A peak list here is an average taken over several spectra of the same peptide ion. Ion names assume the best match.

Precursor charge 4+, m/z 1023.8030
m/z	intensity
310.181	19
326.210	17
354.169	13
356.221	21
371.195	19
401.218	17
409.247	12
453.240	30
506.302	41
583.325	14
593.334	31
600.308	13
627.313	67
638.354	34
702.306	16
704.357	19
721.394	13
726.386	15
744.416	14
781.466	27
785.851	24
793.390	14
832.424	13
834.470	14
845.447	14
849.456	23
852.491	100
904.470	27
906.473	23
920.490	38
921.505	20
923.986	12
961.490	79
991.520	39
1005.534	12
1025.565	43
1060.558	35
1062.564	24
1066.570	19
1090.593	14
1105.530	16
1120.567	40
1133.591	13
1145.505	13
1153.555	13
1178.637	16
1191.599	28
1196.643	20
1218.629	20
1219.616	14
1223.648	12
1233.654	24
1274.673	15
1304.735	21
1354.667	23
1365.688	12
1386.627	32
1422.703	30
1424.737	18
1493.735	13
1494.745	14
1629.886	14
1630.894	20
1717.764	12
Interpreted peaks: y2 310.181 | b3-NH3 354.169 | b3 371.195 | y3 409.247 | b4-NH3 453.240 | y4 506.302 | y5 593.334 | b5-NH3 600.308 | y6-NH3 704.357 | y6 721.394 | y7-NH3 832.424 | b7 845.447 | y7 849.456 | y8 920.490 | y8 13C 921.505 | y9 991.520 | b18^2+ 1025.565 | y10 1120.567 | b10-H2O 1153.555 | b22-NH3^2+ 1223.648 | y11 1233.654 | y15 1629.886 | y15 13C 1630.894
Top hit: QLEVFLDPN[Deamidated]NPKVIEQAIKDGIPLSVIEAAQQSPVYK
ID confidence: 45%
Competing matches: QLEVFLDPNN[Deamidated]PKVIEQAIKDGIPLSVIEAAQQSPVYK [40%]

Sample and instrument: Species of origin: Escherichia coli. How were the ions fragmented? By HCD.